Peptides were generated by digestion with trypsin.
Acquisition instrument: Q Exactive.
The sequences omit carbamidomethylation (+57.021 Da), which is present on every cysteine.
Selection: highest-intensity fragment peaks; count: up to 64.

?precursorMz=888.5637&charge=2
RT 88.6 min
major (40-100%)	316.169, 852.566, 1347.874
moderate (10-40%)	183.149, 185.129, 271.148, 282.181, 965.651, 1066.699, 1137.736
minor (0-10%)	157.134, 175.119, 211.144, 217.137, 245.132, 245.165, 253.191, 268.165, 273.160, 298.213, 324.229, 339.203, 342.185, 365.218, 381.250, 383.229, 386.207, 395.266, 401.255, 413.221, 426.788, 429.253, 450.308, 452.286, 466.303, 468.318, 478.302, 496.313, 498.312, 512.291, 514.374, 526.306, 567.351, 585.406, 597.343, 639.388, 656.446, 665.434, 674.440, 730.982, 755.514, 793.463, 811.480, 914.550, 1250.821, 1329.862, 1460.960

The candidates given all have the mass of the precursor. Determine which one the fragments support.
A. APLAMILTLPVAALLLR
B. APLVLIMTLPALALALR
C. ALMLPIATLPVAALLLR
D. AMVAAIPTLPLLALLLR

ALMLPIATLPVAALLLR, candidate C.

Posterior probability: 99%
Annotated peaks: a2 = 157.134, y1 = 175.119, int LP-CO = 183.149, b2 = 185.129, int LP = 211.144, int LM-CO = 217.137, int LM = 245.132, int PVA = 268.165, int PIA = 282.181, int ALL = 298.213, b3 = 316.169, int LPI = 324.229, int PVAA = 339.203, int MLP = 342.185, int LPVA = 381.250, int PIAT = 383.229, int LPIA = 395.266, a4 = 401.255, y8^2+ = 426.788, b4 = 429.253, int PVAAL = 452.286, int PIATL = 496.313, a5 = 498.312, y4 = 514.374, b5 = 526.306, y5 = 585.406, b6 = 639.388, y6 = 656.446, y13-H2O^2+ = 665.434, y13^2+ = 674.440, y14^2+ = 730.982, y7 = 755.514, b8-H2O = 793.463, b8 = 811.480, y8 = 852.566, y9 = 965.651, y10 = 1066.699, y11 = 1137.736, y12 = 1250.821, y13-H2O = 1329.862, y13 = 1347.874, y14 = 1460.960